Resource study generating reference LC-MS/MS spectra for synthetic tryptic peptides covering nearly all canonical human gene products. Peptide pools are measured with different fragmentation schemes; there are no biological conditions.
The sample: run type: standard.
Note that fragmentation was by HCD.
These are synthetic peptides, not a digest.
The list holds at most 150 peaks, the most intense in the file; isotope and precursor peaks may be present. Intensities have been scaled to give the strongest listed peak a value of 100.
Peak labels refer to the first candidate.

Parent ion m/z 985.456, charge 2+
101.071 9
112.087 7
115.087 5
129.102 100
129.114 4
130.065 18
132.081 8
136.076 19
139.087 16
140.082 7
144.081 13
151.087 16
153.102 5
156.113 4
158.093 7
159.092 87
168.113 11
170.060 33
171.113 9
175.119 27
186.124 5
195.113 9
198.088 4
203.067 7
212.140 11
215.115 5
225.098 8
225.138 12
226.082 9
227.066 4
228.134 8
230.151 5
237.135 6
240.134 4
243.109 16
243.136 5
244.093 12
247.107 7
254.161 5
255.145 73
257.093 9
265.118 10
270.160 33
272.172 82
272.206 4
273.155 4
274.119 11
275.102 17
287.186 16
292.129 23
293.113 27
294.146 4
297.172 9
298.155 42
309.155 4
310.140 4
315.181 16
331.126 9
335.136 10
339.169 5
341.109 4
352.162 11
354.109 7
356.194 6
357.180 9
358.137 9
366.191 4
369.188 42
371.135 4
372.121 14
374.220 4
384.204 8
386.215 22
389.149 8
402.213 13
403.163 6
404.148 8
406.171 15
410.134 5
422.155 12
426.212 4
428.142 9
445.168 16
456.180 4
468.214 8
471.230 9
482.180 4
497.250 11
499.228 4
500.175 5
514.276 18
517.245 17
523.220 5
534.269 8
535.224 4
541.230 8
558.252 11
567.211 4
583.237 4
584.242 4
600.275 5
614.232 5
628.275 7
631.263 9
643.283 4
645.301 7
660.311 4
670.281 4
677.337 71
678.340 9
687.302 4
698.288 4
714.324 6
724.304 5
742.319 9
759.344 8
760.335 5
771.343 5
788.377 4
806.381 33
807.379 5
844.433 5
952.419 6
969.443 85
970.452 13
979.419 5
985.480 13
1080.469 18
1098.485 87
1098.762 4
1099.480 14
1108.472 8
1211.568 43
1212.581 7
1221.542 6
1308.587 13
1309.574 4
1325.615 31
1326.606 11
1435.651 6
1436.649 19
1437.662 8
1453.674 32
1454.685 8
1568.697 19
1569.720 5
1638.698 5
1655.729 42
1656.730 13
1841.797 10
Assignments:
ion	m/z
imm. Q	101.071
imm. R-NH3	112.087
imm. R	129.114
imm. Y	136.076
y1-NH3	158.093
imm. W	159.092
y1	175.119
int. SD	203.067
int. QN-CO	215.115
int. NI	228.134
int. QN	243.109
int. IE	243.136
int. DQ	244.093
y2-H2O	254.161
y2-NH3	255.145
int. EY-CO	265.118
y2	272.172
int. WS	274.119
int. EY-H2O	275.102
a2	287.186
int. YQ	292.129
int. EY	293.113
b2-H2O	297.172
b2-NH3	298.155
b2	315.181
int. SDQ	331.126
int. NIE-H2O	339.169
int. QNI	356.194
int. NIE	357.180
int. DQN	358.137
y3-NH3	369.188
int. WSD-H2O	371.135
a3	374.220
b3-H2O	384.204
y3	386.215
int. WSD	389.149
b3	402.213
int. EYE-H2O	404.148
int. YQN	406.171
int. EYE	422.155
int. SDQN	445.168
y4-NH3	497.250
b4-H2O	499.228
y4	514.276
b4	517.245
y8-NH3^2	541.230
b5-NH3	628.275
b5	645.301
y5-NH3	660.311
y5	677.337
y5 13C	678.340
b6-NH3	742.319
b6	759.344
y6-H2O	788.377
y6	806.381
y6 13C	807.379
y7-NH3	952.419
y7	969.443
y7 13C	970.452
y8-H2O	1080.469
y8	1098.485
y8 13C	1099.480
y9	1211.568
y9 13C	1212.581
y10-NH3	1308.587
y10	1325.615
y11-H2O	1435.651
y11-NH3	1436.649
y11-NH3 13C	1437.662
y11	1453.674
y11 13C	1454.685
y12	1568.697
y13-NH3	1638.698
y13	1655.729
y13 13C	1656.730
y14	1841.797
Putative IDs:
* KWSDQNIEYEYQNPR - 99%
Modifications: none
Chemical formula: C87H124N24O29
Monoisotopic mass: 1968.8966 Da
Measured neutral mass: 1968.897 Da
Order not fixed by the main ion series: none